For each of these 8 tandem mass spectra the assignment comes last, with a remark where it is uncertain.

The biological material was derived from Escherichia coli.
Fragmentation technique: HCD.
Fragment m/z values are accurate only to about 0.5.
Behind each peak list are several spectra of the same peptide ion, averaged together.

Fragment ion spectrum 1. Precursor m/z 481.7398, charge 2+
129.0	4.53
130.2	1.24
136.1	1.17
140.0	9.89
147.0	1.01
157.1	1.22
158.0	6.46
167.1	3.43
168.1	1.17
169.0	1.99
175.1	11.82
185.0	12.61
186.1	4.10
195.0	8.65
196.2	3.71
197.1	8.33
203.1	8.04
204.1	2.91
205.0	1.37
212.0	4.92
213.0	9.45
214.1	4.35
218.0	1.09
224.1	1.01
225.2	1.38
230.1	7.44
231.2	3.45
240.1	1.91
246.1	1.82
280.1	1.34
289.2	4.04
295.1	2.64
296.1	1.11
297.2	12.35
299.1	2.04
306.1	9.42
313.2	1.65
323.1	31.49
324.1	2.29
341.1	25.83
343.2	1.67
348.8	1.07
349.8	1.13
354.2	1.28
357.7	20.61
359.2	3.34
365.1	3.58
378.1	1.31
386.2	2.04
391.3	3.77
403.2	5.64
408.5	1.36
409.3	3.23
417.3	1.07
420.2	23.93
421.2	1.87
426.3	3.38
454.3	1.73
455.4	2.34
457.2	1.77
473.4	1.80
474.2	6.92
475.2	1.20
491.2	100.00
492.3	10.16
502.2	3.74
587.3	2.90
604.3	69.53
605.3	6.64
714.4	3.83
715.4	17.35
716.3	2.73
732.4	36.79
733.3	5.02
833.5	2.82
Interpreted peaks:
175.1  y1 +R
306.1  y2 +M
420.2  y3 +N
491.2  y4 +A
604.3  y5 +I
732.4  y6 +Q
833.5  y7 +T
359.2  b3 +ETQ
158.0  y1-NH3
289.2  y2-NH3
403.2  y3-NH3
474.2  y4-NH3
587.3  y5-NH3
714.4  y6-H2O
715.4  y6-NH3
213.0  b2-H2O
341.1  b3-H2O
203.1  a2
421.2  y3+i
475.2  y4-NH3+i
492.3  y4+i
605.3  y5+i
716.3  y6-NH3+i
733.3  y6+i
Proposed peptide: ETQIANMR - 0.99
Modifications: none | Theoretical neutral mass: 961.4651 Da | Organism: Escherichia coli

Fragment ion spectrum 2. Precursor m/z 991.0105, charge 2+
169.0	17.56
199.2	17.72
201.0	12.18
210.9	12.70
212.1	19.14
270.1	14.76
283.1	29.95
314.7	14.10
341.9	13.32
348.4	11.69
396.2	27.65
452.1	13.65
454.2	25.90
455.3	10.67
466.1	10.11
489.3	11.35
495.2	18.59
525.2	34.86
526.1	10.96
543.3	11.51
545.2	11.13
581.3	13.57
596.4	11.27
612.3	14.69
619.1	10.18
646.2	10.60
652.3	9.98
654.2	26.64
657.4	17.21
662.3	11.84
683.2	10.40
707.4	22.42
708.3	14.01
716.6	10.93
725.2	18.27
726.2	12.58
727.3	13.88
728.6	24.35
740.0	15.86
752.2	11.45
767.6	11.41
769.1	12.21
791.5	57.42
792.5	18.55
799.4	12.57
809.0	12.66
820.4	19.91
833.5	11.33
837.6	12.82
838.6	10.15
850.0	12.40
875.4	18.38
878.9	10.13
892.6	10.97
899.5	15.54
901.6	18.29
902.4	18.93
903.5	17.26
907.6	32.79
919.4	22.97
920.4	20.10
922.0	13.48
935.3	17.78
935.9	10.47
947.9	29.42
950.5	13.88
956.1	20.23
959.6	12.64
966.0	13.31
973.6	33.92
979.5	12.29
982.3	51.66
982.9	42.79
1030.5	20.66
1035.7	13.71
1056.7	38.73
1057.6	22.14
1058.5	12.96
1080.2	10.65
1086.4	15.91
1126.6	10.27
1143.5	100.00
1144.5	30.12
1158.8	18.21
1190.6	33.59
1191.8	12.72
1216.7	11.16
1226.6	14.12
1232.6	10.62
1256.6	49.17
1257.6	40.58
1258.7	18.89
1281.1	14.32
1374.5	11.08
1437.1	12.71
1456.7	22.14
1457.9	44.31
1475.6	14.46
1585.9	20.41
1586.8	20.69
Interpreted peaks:
452.1  y3 +YNR
581.3  y4 +E
791.5  y6 +PL
919.4  y7 +Q
1056.7  y8 +H
1143.5  y9 +S
1256.6  y10 +I
1456.7  y12 +SI
1585.9  y13 +E
850.0  y14²⁺ +I
169.0  b2 +AP
283.1  b3 +N
396.2  b4 +I
525.2  b5 +E
612.3  b6 +S
725.2  b7 +I
1190.6  b11
902.4  y7-NH3
707.4  b7-H2O
820.4  b8-H2O
982.3  prec-H2O²⁺
982.9  prec-NH3²⁺
526.1  b5+i
792.5  y6+i
1057.6  y8+i
1144.5  y9+i
1191.8  b11+i
1257.6  y10+i
1586.8  y13+i
Proposed peptide: APNIESIISHQPLEYNR - 0.99
Modifications: none | Theoretical neutral mass: 1980.0065 Da | Organism: Escherichia coli

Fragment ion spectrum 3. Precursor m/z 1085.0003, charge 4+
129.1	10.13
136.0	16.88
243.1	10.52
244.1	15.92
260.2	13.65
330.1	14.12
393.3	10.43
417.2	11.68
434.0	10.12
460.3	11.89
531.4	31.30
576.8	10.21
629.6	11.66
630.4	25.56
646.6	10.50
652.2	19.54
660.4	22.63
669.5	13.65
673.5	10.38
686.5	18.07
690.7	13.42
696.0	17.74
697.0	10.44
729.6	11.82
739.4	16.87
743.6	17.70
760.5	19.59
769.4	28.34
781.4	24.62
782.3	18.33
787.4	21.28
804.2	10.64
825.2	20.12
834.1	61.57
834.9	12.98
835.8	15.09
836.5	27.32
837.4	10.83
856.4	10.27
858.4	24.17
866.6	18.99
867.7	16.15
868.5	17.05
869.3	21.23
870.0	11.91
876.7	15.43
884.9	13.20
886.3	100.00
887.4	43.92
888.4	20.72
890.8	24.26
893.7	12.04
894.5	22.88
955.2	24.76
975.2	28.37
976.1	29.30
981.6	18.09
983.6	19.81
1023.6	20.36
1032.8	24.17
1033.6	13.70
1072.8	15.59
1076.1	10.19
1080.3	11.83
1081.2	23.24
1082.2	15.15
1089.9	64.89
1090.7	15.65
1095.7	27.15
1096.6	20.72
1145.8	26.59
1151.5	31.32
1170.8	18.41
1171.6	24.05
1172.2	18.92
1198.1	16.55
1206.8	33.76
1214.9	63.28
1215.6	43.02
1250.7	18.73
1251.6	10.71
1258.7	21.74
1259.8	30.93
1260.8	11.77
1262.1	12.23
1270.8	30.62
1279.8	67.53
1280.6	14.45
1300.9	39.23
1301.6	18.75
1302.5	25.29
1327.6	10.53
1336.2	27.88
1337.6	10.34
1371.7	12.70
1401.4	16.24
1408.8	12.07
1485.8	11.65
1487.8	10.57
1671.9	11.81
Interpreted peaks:
260.2  y2 +IK
460.3  y4 +SL
531.4  y5 +A
630.4  y6 +V
729.6  y7 +V
866.6  y8 +H
981.6  y9 +D
1095.7  y10 +N
1258.7  y11 +Y
1371.7  y12 +L
686.5  y12²⁺
1485.8  y13 +N
743.6  y13²⁺
1671.9  y15 +N[Deamidated]A
836.5  y15²⁺
1089.9  y19²⁺
1171.6  y20²⁺ +Y
1214.9  y21²⁺ +S
1279.8  y22²⁺ +E
1336.2  y23²⁺ +L
1151.5  y31³⁺
787.4  b7
886.3  b8 +V
983.6  b9 +P
1250.7  b12 +PGL
1337.6  b13 +S
669.5  b13²⁺
1408.8  b14 +A
834.1  b16²⁺ +EE
955.2  b18²⁺ +LE
129.1  y1-H2O
1270.8  y22-H2O²⁺
417.2  b4-NH3
869.3  b8-NH3
434.0  y8²⁺ or b4
769.4  b15²⁺ or b7-H2O
1080.3  b20²⁺ or b10
136.0  immonium Y
887.4  b8+i
1096.6  y10+i
1251.6  b12+i
Proposed peptide: FDGNTDHVPPGLSAEELESYNDYDN[Deamidated]ANLYNDHVVASLIK - 0.65; else FDGNTDHVPPGLSAEELESYN[Deamidated]DYDNANLYNDHVVASLIK - 0.20; else FDGNTDHVPPGLSAEELESYNDYDNAN[Deamidated]LYNDHVVASLIK - 0.10

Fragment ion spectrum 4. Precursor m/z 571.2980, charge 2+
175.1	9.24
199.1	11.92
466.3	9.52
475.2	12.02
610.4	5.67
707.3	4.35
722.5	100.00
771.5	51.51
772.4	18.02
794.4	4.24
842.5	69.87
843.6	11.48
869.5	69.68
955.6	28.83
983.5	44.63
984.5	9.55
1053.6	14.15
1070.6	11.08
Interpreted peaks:
722.5  y6
869.5  y7 +F
983.5  y8 +N
1070.6  y9 +S
1053.6  y9-NH3
984.5  y8+i
Proposed peptide: ASNFADYLLK - 0.90
Modifications: none | Theoretical neutral mass: 1140.5815 Da | Organism: Escherichia coli

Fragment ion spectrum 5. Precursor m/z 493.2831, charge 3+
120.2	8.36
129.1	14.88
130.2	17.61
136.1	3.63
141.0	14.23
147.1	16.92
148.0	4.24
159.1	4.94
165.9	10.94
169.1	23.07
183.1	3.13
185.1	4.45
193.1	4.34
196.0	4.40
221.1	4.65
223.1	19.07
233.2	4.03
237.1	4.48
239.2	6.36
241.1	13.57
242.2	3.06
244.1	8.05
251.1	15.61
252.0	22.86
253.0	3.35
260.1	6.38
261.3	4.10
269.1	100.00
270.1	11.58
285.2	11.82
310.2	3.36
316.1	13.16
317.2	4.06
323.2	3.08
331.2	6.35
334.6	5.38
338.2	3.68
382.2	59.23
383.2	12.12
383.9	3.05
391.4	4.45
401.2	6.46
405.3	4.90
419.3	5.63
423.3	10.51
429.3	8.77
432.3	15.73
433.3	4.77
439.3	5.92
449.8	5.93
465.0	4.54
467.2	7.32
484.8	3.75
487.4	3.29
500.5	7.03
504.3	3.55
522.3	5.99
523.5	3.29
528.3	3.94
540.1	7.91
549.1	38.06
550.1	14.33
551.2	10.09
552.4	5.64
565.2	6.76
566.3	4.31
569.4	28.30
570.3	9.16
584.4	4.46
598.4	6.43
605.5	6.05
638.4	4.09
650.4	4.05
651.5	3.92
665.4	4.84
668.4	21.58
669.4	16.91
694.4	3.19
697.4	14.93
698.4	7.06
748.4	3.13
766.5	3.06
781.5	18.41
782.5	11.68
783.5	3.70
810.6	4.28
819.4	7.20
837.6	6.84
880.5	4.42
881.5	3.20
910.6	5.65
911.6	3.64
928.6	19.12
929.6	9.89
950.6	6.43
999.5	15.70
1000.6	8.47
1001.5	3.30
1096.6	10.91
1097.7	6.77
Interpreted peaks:
147.1  y1 +K
260.1  y2 +L
331.2  y3 +A
432.3  y4 +T
569.4  y5 +H
285.2  y5²⁺
668.4  y6 +V
781.5  y7 +L
391.4  y7²⁺
928.6  y8 +F
999.5  y9 +A
500.5  y9²⁺
1096.6  y10 +P
549.1  y10²⁺
605.5  y11²⁺ +I
269.1  b2 +MH
382.2  b3 +I
697.4  b6 +PAF
810.6  b7 +L
129.1  y1-H2O
251.1  b2-H2O
241.1  a2
120.2  immonium F
383.2  b3+i
433.3  y4+i
570.3  y5+i
698.4  b6+i
782.5  y7+i
929.6  y8+i
1000.6  y9+i
1097.7  y10+i
Proposed peptide: MHIPAFLVHTALK - 0.99
Modifications: none | Theoretical neutral mass: 1476.8275 Da | Organism: Escherichia coli

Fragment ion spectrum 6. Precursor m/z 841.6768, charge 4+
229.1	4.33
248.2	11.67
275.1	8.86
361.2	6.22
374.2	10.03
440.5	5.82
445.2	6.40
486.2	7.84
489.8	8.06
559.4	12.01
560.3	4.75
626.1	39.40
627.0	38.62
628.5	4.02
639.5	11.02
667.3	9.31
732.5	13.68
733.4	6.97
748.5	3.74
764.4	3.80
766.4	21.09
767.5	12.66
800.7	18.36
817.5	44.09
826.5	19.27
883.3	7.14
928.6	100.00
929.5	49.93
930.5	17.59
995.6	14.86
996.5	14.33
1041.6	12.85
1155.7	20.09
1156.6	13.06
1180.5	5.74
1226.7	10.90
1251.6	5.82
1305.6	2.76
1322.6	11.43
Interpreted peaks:
248.2  y2 +TK
361.2  y3 +I
732.5  y6 +EEL
928.6  y8 +PV
1041.6  y9 +L
1155.7  y10 +N
1226.7  y11 +A
800.7  y14²⁺ +PEF
275.1  b2 +HH
667.3  b5 +QTY
766.4  b6 +V
1180.5  b10
1251.6  b11 +A
626.1  b11²⁺
1322.6  b12 +A
826.5  b15²⁺ +LES
883.3  b16²⁺ +L
486.2  b4-H2O
748.5  b6-H2O
1305.6  b12-NH3
817.5  b15-H2O²⁺
733.4  y6+i
767.5  b6+i
929.5  y8+i
1156.6  y10+i
Proposed peptide: HHQTYVNNAN[Deamidated]AALESLPEFANLPVEELITK - 0.35; else HHQTYVNN[Deamidated]ANAALESLPEFANLPVEELITK - 0.35; else HHQTYVN[Deamidated]NANAALESLPEFANLPVEELITK - 0.20
Organism: Escherichia coli

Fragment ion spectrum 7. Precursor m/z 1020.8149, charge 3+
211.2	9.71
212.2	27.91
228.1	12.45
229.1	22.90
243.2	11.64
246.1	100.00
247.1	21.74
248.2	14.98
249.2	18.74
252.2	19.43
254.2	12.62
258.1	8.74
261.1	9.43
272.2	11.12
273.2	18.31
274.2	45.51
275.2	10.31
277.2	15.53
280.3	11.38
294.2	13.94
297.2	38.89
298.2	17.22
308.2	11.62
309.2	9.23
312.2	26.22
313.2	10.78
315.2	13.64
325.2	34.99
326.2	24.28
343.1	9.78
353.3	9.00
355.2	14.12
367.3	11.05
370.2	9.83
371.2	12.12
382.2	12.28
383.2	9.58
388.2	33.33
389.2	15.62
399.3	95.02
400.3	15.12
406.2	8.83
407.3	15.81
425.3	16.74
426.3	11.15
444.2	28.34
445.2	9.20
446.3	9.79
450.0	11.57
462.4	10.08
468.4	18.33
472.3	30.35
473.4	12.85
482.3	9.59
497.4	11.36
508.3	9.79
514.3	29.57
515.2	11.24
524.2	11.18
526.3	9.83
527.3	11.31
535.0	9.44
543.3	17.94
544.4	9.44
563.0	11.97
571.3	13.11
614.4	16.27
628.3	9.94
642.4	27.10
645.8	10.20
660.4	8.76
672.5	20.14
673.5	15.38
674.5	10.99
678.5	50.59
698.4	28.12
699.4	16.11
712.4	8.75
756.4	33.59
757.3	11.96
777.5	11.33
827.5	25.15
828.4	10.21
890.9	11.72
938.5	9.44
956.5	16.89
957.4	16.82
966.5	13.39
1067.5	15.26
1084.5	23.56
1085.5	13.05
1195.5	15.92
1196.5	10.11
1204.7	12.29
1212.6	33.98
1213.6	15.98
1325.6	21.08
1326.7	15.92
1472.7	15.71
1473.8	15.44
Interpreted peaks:
312.2  y2 +HR
399.3  y3 +S
514.3  y4 +D
698.4  y6 +AI
827.5  y7 +E
956.5  y8 +E
1084.5  y9 +Q
1212.6  y10 +Q
1325.6  y11 +L
1472.7  y12 +F
274.2  b2 +C[Carbamidomethyl]L
388.2  b3 +N
712.4  b7
294.2  y2-H2O
382.2  y3-NH3
938.5  y8-H2O
1067.5  y9-NH3
370.2  b3-H2O
524.2  b5-H2O
246.1  a2
400.3  y3+i
515.2  y4+i
699.4  y6+i
828.4  y7+i
1085.5  y9+i
1213.6  y10+i
1326.7  y11+i
1473.8  y12+i
Proposed peptide: C[Carbamidomethyl]LNPGGIFVAQN[Deamidated]GVC[Carbamidomethyl]FLQQEEAIDSHR - 0.98
Modifications: carbamidomethylation on C1, deamidation on N12 and carbamidomethylation on C15 | Theoretical neutral mass: 3059.4229 Da | Organism: Escherichia coli

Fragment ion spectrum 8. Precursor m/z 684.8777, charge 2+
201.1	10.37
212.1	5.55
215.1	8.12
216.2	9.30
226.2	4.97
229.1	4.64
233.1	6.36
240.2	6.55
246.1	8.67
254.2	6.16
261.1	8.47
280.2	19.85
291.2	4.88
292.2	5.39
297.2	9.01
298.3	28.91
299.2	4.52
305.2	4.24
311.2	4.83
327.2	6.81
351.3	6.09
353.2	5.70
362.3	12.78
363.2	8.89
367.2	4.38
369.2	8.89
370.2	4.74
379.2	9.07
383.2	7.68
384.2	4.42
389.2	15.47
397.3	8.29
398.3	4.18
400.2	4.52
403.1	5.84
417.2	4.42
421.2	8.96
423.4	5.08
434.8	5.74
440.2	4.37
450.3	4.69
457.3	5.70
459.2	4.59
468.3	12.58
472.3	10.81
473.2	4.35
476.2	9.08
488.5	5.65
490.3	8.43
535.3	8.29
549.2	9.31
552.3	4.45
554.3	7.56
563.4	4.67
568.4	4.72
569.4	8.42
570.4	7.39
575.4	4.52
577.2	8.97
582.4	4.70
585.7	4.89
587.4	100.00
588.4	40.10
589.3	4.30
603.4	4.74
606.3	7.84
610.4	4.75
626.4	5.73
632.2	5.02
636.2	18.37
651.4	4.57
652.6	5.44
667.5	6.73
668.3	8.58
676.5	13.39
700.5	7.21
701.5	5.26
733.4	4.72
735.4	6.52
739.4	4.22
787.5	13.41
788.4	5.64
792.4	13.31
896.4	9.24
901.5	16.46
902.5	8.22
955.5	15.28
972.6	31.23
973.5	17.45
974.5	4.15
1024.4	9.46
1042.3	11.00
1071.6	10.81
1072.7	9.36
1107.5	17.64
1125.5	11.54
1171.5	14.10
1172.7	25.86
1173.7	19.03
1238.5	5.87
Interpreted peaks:
291.2  y3 +GSK
362.3  y4 +A
490.3  y5 +Q
587.4  y6 +P
700.5  y7 +I
787.5  y8 +S
901.5  y9 +N
972.6  y10 +A
1071.6  y11 +V
1172.7  y12 +T
298.3  b3 +PVT
397.3  b4 +V
468.3  b5 +A
582.4  b6 +N
216.2  y2-H2O
472.3  y5-H2O
569.4  y6-H2O
280.2  b3-H2O
379.2  b4-H2O
450.3  b5-H2O
651.4  b7-H2O
369.2  a4
554.3  a6
588.4  y6+i
788.4  y8+i
902.5  y9+i
973.5  y10+i
1072.7  y11+i
1173.7  y12+i
Proposed peptide: PVTVANSIPQAGSK - 0.99
Modifications: none | Theoretical neutral mass: 1367.7409 Da | Organism: Escherichia coli